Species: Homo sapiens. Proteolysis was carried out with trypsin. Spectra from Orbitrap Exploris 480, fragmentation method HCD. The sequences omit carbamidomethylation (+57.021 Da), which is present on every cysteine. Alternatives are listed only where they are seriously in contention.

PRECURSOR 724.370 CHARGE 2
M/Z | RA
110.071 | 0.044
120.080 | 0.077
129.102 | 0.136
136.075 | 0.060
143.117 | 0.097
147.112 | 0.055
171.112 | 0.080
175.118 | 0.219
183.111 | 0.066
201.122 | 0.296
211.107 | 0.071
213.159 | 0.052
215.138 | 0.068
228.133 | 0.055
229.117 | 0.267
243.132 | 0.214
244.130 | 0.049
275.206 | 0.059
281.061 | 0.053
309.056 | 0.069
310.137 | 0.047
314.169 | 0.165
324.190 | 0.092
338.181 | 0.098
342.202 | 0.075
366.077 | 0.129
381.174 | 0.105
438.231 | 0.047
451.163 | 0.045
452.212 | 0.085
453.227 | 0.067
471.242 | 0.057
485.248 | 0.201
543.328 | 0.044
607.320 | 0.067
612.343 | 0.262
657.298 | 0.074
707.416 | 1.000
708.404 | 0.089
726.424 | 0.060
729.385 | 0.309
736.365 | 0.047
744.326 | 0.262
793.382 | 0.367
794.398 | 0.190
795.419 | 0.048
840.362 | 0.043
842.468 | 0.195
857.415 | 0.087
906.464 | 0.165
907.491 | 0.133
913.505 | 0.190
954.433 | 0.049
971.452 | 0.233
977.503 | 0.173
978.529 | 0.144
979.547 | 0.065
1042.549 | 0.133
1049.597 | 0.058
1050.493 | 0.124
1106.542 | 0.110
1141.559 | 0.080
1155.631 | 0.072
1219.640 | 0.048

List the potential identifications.
  EVLEALGEVM[Oxidation]VSR (0.99)

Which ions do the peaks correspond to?
175.12 is y1 | 201.12 is a2 | 211.11 is b2-H2O | 229.12 is b2 | 314.17 is internal-LEA | 324.19 is b3-H2O | 342.20 is b3 | 453.23 is b4-H2O | 471.24 is b4 | 607.32 is y5 | 729.39 is y7-CH4SO | 736.37 is y6 | 793.38 is y7 | 842.47 is y8-CH4SO | 906.46 is y8 | 913.51 is y9-CH4SO | 977.50 is y9 | 1042.55 is y10-CH4SO | 1106.54 is y10 | 1155.63 is y11-CH4SO

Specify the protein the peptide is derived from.
ATP-binding cassette sub-family F member 1 (ABCF1, Q8NE71), residues 830 to 842.

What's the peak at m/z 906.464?
Peak m/z 906.464 -> y8: the last 8 residues (LGEVMVSR), charge 1+.